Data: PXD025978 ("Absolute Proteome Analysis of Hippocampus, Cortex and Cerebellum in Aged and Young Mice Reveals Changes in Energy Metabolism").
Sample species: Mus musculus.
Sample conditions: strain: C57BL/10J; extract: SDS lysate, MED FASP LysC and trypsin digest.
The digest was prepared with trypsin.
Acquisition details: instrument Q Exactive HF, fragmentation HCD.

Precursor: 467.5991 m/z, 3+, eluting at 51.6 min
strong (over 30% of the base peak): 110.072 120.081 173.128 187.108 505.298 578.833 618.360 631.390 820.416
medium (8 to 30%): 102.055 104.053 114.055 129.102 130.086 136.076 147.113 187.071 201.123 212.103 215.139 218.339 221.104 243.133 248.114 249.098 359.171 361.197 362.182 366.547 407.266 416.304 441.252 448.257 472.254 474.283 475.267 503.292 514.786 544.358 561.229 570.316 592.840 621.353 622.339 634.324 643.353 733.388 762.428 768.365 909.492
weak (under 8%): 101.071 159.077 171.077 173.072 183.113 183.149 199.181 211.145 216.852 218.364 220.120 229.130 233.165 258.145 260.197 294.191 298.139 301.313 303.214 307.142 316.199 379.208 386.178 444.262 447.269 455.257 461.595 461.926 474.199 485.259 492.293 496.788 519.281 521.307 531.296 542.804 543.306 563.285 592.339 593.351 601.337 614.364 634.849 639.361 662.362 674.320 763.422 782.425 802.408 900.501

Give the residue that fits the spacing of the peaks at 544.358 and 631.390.
Measured gap 87.032 versus residue mass 87.032: a match to serine (S).

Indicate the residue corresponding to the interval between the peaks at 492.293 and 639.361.
The distance between the peaks is 147.068, which fits the residue mass of phenylalanine (F), 147.068.

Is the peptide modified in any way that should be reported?
No modifications to list.

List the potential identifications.
QHLLFMSQIRK, firm

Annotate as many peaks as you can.
imm. F = 120.081; y5 = 631.390; imm. H = 110.072; imm. M = 104.053; y1 = 147.113; y1-H2O = 129.102; b2-NH3 = 249.098; b3-NH3 = 362.182; b4-NH3 = 475.267; y1-NH3 = 130.086; b4-H2O = 474.283; y6 = 762.428; y4 = 544.358; b5-NH3 = 622.339; y3 = 416.304; b2-H2O = 248.114; b5-H2O = 621.353; b3-H2O = 361.197; y7 = 909.492; y7^2 = 455.257; a1 = 101.071; b3 = 379.208; y5-NH3 = 614.364; y5^2 = 316.199; p-NH3^3 = 461.926; p-H2O^3 = 461.595; b5 = 639.361; b4 = 492.293; y2 = 303.214

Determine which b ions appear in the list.
b3, b4 and b5.